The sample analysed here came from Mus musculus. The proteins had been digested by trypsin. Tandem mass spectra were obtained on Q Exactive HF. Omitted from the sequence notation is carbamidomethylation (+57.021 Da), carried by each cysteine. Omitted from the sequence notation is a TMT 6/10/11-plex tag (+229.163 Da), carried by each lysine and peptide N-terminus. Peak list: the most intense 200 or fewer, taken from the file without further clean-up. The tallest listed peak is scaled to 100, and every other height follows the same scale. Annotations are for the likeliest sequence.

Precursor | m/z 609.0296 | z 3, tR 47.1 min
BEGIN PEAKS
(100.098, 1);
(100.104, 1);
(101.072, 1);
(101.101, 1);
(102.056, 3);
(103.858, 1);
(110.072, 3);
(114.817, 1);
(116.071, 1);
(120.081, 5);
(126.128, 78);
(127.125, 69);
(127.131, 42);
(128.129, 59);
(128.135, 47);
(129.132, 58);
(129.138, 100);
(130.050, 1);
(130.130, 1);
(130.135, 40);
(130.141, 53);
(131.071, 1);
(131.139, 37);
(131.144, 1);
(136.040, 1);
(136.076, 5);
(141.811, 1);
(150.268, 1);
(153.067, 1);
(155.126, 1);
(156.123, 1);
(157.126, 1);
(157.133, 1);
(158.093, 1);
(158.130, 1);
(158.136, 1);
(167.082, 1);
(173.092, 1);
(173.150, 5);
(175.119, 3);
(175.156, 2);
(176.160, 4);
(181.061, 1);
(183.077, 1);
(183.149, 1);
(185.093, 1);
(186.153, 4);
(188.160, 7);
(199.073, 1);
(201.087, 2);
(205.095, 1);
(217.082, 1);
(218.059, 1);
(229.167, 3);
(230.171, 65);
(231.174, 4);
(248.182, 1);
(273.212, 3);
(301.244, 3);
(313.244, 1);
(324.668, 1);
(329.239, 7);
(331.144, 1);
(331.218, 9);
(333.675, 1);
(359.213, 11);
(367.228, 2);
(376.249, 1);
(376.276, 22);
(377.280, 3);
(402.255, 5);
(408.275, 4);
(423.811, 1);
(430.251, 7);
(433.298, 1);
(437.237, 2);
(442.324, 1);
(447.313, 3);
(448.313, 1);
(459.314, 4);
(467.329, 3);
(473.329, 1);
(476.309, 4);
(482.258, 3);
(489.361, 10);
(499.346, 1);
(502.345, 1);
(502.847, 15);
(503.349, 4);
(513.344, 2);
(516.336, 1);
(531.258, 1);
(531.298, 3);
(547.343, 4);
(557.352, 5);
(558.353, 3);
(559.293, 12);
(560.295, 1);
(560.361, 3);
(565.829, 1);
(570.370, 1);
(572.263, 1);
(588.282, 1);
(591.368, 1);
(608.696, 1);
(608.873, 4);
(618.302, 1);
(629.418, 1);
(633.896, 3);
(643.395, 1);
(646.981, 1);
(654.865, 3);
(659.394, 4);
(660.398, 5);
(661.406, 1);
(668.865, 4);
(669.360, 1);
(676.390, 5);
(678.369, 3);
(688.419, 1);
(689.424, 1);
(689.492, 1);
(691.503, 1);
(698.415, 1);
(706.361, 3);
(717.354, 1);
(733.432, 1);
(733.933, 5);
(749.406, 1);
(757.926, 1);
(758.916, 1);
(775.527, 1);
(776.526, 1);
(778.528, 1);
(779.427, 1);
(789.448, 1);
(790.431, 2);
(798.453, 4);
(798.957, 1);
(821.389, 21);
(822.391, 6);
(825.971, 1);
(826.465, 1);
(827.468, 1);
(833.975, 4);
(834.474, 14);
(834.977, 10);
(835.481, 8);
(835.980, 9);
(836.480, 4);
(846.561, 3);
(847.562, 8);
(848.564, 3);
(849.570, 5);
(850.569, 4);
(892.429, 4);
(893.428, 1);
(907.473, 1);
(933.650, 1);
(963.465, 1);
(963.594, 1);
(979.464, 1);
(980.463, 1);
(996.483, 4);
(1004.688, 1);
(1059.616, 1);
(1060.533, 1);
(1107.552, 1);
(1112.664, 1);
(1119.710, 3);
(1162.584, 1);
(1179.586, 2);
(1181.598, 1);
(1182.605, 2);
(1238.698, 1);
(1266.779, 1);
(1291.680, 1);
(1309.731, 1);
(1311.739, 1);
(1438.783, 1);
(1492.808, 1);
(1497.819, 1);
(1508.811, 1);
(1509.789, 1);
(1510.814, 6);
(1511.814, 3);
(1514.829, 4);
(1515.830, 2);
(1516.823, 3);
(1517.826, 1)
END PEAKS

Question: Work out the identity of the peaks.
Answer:
  376.276 y1
  489.361 y2
  423.811 y3^2
  933.650 y4
  467.329 y4^2
  1004.688 y5
  502.847 y5^2
  1119.710 y6
  560.361 y6^2
  1266.779 y7
  633.896 y7^2
  698.415 y8^2
  733.933 y9^2
  359.213 b1
  430.251 b2
  559.293 b3
  706.361 b4
  821.389 b5
  892.429 b6
  979.464 b7
  668.865 b8^2
  331.218 a1
  402.255 a2
  531.298 a3
  678.369 a4
  516.336 int(ASK)
  629.418 int(ASKI)
  102.056 immonium E
  120.081 immonium F
  230.171 tag ion
  126.128 reporter
  127.125 reporter
  127.131 reporter
  128.129 reporter
  128.135 reporter
  129.132 reporter
  129.138 reporter
  130.130 reporter
  130.135 reporter
  130.141 reporter
  131.139 reporter
  131.144 reporter
  231.174 tag ion M+1
  377.280 y1 M+1
  503.349 y5^2 M+1
  560.295 b3 M+1
  669.360 b8^2 M+1
  822.391 b5 M+1
  893.428 b6 M+1
  980.463 b7 M+1

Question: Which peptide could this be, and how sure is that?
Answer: EAEFDASKIK
Confidence: 0.99

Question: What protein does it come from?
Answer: Myosin light chain 3 (Myl3, P09542), residues 43 to 52.